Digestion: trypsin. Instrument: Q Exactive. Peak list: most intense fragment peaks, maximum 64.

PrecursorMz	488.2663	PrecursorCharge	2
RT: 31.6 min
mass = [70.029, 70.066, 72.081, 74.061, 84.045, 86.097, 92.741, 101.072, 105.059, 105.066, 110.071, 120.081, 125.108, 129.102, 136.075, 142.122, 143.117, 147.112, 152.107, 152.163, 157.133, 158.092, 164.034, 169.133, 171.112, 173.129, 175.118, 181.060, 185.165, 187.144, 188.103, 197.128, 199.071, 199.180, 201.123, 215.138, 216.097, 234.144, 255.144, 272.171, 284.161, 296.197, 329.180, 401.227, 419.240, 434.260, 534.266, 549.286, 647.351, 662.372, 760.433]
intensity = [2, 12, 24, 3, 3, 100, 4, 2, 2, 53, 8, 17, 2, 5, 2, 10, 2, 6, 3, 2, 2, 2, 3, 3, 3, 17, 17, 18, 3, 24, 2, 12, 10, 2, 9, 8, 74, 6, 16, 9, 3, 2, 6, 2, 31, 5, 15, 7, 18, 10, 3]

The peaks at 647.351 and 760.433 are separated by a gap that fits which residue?
The gap comes to 113.082. The residue that fits is leucine or isoleucine (L/I), residue mass 113.084.

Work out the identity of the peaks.
  70.066 immonium P
  84.045 immonium Q-NH3
  86.097 immonium L/I
  101.072 immonium Q
  120.081 immonium F
  158.092 y1-NH3
  175.118 y1
  188.103 a2
  199.071 b2-NH3
  216.097 b2
  255.144 y2-NH3
  272.171 y2
  329.180 b3
  401.227 y3-H2O
  419.240 y3
  534.266 y4
  647.351 y5
  760.433 y6

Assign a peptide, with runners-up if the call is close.
SQILDFPR, probability 99%

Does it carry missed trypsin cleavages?
The peptide contains none.

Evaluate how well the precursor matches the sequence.
We calculate m/z 488.2665, so the error is -0.5 ppm.